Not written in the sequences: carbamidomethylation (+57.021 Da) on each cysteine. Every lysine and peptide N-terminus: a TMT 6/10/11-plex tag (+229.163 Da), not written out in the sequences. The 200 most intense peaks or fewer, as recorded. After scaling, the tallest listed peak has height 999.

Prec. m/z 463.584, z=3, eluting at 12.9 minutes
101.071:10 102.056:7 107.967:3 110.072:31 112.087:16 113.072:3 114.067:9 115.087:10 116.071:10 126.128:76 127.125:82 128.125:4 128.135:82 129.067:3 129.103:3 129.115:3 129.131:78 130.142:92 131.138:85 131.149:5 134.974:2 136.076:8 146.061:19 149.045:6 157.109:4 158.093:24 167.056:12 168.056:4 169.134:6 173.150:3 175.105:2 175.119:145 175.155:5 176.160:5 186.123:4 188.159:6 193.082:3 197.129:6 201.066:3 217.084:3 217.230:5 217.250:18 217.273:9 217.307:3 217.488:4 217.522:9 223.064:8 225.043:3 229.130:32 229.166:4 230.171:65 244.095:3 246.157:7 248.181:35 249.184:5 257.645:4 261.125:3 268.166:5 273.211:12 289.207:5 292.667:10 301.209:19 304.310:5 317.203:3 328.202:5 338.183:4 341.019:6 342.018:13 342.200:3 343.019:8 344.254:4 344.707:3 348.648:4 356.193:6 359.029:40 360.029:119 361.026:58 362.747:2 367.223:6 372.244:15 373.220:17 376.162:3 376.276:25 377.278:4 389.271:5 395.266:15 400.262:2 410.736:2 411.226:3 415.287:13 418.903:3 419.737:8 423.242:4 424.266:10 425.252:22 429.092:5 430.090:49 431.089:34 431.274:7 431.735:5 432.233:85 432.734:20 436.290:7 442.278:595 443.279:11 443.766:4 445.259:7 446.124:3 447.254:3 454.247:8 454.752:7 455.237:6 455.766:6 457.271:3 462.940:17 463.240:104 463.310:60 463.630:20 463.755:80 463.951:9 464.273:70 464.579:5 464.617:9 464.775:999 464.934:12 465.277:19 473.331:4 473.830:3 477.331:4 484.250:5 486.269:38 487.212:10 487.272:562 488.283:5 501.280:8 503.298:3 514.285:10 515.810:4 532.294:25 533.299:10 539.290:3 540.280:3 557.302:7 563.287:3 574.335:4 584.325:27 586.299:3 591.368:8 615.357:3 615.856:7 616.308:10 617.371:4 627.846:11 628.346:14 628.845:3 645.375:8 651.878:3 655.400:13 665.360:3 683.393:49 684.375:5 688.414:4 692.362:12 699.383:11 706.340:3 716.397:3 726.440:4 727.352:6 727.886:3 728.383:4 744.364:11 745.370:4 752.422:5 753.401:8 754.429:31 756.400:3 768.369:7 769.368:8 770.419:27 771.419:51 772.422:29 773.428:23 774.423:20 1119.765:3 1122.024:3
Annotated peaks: {"175.119": "y1 +R", "373.220": "y3 +PT", "501.280": "y4 +Q", "616.308": "y5 +D", "744.364": "y6 +Q", "317.203": "b1 +S", "445.259": "b2 +Q", "532.294": "b3 +S", "645.375": "b4 +L", "157.109": "y1-H2O", "158.093": "y1-NH3", "356.193": "y3-NH3", "484.250": "y4-NH3", "514.285": "b3-H2O", "628.346": "b4-NH3", "289.207": "a1", "101.071": "Q immonium", "112.087": "R-NH3 immonium", "129.115": "R immonium", "230.171": "tag ion", "126.128": "tag reporter", "127.125": "tag reporter", "128.125": "tag reporter", "128.135": "tag reporter", "129.131": "tag reporter", "130.142": "tag reporter", "131.138": "tag reporter", "131.149": "tag reporter", "533.299": "b3 13C", "745.370": "y6 13C"}
Proposed peptide: SQSLQDQPTR
Estimated probability: 90%
Mods: only the fixed ones | Calculated mass: 1387.7258 Da | Share of listed intensity explained: 18% | Protein match: Misshapen-like kinase 1 (Mink1, F1LP90) | Location: 600-609 | Measured neutral mass: 1387.730 Da | Order not fixed by the main ion series: P8-T9

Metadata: Sample: Rattus norvegicus. Conditions of this sample: material: adenohypophysis; multiplexed conditions: negative control and GnRH (gonadorelin) treated. Protein digestion was performed with trypsin. Acquisition details: instrument Q Exactive HF, fragmentation HCD.